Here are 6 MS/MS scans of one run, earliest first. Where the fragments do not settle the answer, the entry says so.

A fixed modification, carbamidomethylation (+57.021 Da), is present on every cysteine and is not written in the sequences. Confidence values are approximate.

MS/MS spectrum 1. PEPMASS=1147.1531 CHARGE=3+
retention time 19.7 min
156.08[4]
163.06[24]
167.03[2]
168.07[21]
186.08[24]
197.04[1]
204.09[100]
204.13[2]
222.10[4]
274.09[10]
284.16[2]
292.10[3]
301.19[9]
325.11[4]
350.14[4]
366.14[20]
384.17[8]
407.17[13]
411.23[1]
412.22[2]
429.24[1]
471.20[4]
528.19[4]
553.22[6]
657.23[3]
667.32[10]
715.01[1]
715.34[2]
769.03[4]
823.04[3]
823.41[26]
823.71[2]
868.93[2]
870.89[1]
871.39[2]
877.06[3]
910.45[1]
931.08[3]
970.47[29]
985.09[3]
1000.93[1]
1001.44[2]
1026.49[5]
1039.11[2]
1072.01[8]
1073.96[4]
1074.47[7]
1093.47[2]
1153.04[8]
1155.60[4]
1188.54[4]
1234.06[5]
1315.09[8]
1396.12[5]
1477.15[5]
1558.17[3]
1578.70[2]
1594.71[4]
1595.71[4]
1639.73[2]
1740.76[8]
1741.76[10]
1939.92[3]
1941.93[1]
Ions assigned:
168.07	ox HexNAc-2H2O
186.08	ox HexNAc-H2O
204.09	ox HexNAc
204.13	y2
284.16	y3-17
301.19	y3
366.14	ox HexHexNAc
407.17	b4-17
411.23	y4-18
412.22	y4-17
429.24	y4
528.19	ox Hex2HexNAc
715.01	Y2(3+)
715.34	Y2(3+)+i
769.03	Y3(3+)
823.04	Y4(3+)
868.93	Y0(2+)
877.06	Y5(3+)
970.47	Y1(2+)
1072.01	Y2(2+)
1153.04	Y3(2+)
1155.60	y11
1234.06	Y4(2+)
1315.09	Y5(2+)
1939.92	Y1
Sequence: TANHSAPSLENSVQPGK carrying about 1703 Da of N-glycan of unsettled composition
Probability correct: 0.90

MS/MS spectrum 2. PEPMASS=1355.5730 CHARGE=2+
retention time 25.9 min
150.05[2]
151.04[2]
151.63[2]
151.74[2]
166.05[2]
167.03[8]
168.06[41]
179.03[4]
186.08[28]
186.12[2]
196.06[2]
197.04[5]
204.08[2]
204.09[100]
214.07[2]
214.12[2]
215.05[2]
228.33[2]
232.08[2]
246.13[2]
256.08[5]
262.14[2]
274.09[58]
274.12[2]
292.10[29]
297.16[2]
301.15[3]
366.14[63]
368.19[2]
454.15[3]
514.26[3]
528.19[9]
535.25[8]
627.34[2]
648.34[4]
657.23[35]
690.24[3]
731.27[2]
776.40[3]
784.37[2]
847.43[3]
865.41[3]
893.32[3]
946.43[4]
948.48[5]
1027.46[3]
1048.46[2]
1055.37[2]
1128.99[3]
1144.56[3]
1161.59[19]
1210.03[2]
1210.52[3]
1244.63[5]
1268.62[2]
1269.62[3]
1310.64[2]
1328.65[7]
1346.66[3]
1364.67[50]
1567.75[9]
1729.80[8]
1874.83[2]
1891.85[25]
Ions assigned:
168.06	ox HexNAc-2H2O
186.08	ox HexNAc-H2O
186.12	a2
204.09	ox HexNAc
214.12	b2
246.13	int(IC-28)
262.14	y2
274.09	ox NeuAc-H2O
274.12	int(IC)
292.10	ox NeuAc
297.16	b3-18
301.15	int(TAQ)
366.14	ox HexHexNAc
368.19	b4-18
514.26	b5
528.19	ox Hex2HexNAc
535.25	y4
627.34	b6
648.34	y5
657.23	ox HexHexNAcNeuAc
776.40	y6
784.37	Y2(2+)
847.43	y7
865.41	Y3(2+)
946.43	Y4(2+)
948.48	y8
1027.46	Y5(2+)
1161.59	Y0
1364.67	Y1
1567.75	Y2
1729.80	Y3
1891.85	Y4
Sequence: N[Glycan:HexNAc3Hex4NeuAc1]VTAQICIDK
Probability correct: 0.90
Backbone bonds with an ion: 6 of 9
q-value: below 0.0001
Order not shown by the fragments: N1-V2, C7-I8, D9-K10

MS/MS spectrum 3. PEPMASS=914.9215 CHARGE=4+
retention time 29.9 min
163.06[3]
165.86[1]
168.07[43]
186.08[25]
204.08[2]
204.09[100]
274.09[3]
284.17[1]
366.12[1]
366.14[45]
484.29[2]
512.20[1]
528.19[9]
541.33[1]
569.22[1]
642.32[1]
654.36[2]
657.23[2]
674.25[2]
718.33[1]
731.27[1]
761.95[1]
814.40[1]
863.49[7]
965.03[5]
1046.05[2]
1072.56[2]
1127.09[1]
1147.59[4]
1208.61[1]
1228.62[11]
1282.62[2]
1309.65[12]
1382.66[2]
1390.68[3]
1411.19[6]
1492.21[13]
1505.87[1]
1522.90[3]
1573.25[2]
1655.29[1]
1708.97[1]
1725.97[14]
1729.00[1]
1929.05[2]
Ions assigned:
168.07	ox HexNAc-2H2O
186.08	ox HexNAc-H2O
204.09	ox HexNAc
284.17	y2
366.14	ox HexHexNAc
484.29	y4
512.20	ox HexHexNAcFuc
528.19	ox Hex2HexNAc
541.33	b6
761.95	Y0(2+)
863.49	Y1(2+)
965.03	Y2(2+)
1046.05	Y3(2+)
1127.09	Y4(2+)
1522.90	Y0
1725.97	Y1
1929.05	Y2
Sequence: VVTVAALGTN[Glycan:HexNAc5Hex6Fuc1]ISIHK
Probability correct: 0.90
Backbone bonds with an ion: 3 of 14
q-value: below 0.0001
Order not shown by the fragments: V1-A6, L7-I11, S12-I13, H14-K15

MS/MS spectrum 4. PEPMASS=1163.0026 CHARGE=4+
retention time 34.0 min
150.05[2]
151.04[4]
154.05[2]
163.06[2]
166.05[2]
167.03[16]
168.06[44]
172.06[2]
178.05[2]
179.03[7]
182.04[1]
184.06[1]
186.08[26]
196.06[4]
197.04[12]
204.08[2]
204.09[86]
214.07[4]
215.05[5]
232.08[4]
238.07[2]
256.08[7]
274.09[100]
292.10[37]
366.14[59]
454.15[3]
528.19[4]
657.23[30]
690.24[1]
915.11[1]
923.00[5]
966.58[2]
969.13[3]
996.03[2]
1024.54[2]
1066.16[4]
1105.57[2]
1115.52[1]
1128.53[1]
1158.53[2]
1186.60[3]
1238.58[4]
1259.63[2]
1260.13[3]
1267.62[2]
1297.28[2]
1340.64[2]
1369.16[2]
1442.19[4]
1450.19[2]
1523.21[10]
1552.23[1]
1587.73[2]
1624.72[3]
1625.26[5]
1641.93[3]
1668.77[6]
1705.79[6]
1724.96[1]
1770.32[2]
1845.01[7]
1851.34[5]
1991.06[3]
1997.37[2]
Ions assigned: no ion series assigned
Sequence: not identified

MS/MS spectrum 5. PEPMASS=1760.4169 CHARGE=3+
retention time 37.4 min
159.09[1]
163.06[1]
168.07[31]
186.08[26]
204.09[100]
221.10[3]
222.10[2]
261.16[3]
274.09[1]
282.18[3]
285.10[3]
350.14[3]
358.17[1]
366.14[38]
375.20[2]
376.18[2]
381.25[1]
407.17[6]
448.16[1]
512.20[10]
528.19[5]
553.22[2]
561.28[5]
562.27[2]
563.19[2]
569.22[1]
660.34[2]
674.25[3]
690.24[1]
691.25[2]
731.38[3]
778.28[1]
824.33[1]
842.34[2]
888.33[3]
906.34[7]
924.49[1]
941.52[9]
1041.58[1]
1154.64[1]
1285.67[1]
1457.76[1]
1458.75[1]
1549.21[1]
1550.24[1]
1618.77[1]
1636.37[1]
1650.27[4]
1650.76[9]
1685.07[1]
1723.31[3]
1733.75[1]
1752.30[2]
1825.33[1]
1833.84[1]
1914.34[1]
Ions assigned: no ion series assigned
Sequence: unidentified

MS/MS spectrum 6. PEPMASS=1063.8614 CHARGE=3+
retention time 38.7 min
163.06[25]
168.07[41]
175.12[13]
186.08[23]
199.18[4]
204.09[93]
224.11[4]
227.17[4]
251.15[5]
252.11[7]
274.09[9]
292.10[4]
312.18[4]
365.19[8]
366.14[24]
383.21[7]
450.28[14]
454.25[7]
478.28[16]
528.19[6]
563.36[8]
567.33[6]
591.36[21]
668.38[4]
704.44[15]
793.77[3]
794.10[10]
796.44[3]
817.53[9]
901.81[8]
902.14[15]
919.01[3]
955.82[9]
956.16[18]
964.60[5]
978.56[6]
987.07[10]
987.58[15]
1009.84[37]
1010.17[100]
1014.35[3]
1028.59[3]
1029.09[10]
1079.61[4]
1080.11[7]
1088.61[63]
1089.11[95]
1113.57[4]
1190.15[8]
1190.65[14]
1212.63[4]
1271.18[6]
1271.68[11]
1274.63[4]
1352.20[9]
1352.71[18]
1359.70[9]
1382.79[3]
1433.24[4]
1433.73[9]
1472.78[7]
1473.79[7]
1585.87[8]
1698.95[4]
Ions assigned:
168.07	ox HexNAc-2H2O
175.12	y1
186.08	ox HexNAc-H2O
199.18	a2
204.09	ox HexNAc
224.11	int(NH-28)
227.17	b2
251.15	int(HL)
252.11	int(NH)
312.18	y2
365.19	int(LNH)
366.14	ox HexHexNAc
383.21	y3
450.28	a4
454.25	y4
478.28	b4
528.19	ox Hex2HexNAc
563.36	a5
567.33	y5
591.36	b5
668.38	y6
704.44	b6
793.77	Y2(3+)
794.10	Y2(3+)+i
796.44	y7
817.53	b7
901.81	Y4(3+)
902.14	Y4(3+)+i
955.82	Y5(3+)
956.16	Y5(3+)+i
964.60	b8
987.07	Y0(2+)
987.58	Y0(2+)+i
1088.61	Y1(2+)
1089.11	Y1(2+)+i
1190.15	Y2(2+)
1190.65	Y2(2+)+i
1271.18	Y3(2+)
1271.68	Y3(2+)+i
1352.20	Y4(2+)
1352.71	Y4(2+)+i
1382.79	y12
1433.24	Y5(2+)
1433.73	Y5(2+)+i
Sequence: ILNHLLLFVNQTLAAHR, glycosylated (about 1216 Da of glycan, composition uncertain)
Probability correct: 0.90

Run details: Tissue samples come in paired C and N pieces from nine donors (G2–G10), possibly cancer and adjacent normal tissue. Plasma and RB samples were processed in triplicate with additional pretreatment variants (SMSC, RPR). Proteins were cut into peptides with trypsin. The technique used to fragment the peptides was HCD.